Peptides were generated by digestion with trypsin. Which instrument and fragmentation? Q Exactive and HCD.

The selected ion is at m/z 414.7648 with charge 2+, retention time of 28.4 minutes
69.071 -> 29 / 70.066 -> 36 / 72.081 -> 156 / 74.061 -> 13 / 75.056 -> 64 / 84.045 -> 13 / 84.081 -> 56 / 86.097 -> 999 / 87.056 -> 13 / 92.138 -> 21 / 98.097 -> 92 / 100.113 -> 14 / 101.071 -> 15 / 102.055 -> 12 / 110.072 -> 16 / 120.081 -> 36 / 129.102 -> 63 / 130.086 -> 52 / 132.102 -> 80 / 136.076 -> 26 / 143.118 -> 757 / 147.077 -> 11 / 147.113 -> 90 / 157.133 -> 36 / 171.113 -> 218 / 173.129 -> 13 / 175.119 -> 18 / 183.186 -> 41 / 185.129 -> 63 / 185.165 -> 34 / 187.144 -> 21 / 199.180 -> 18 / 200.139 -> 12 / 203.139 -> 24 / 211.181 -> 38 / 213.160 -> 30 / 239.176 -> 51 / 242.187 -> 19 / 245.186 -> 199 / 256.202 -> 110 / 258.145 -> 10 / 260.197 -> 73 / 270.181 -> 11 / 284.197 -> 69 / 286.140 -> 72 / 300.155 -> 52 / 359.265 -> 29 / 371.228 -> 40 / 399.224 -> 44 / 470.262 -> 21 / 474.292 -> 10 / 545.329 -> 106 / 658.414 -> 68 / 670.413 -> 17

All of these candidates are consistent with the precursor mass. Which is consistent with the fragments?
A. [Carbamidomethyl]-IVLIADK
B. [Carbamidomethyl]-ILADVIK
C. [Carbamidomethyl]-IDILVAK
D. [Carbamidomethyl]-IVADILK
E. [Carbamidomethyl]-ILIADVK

[Carbamidomethyl]-ILADVIK (B). Series b and y, matched ions: 4 for A, 9 for B, 5 for C, 5 for D and 5 for E.

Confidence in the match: 90%
Interpreted peaks: 147.113 y1 | 260.197 y2 | 359.265 y3 | 474.292 y4 | 545.329 y5 | 658.414 y6 | 171.113 b1 | 284.197 b2 | 470.262 b4 | 129.102 y1-18 | 130.086 y1-17 | 242.187 y2-18 | 143.118 a1 | 256.202 a2 | 157.133 internal LA-28 | 185.129 internal LA | 185.165 internal VI-28 | 213.160 internal VI | 286.140 internal ADV | 300.155 internal LAD | 399.224 internal LADV | 72.081 Imm-V | 84.081 Imm-K-17 | 86.097 Imm-L/I